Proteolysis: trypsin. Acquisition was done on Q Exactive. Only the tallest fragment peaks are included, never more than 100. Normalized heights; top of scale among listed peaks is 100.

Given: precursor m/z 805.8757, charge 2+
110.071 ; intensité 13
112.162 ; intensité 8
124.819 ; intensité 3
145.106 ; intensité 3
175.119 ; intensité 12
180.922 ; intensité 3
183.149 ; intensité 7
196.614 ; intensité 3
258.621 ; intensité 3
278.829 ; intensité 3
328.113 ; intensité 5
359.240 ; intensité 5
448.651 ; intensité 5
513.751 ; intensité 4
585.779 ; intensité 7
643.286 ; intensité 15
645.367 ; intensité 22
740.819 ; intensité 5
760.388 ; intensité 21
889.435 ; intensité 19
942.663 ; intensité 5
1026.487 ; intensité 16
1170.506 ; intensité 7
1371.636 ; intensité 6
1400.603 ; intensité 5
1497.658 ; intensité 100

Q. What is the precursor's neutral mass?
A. 1609.737 Da = 2 × (m/z − 1.00728).

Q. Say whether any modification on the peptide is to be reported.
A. The answer is no.

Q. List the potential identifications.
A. LPDDGSHEDANTALR
Certainty: almost certain
Runners-up: none found

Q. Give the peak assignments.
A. 175.119: y1 +R | 359.240: y3 +AL | 645.367: y6 +ANT | 760.388: y7 +D | 889.435: y8 +E | 1026.487: y9 +H | 513.751: y9++ | 585.779: y11++ +GS | 643.286: y12++ +D | 1400.603: y13 +D | 1497.658: y14 +P | 740.819: y14-NH3++ | 183.149: a2 | 328.113: internal-PDD | 110.071: immonium H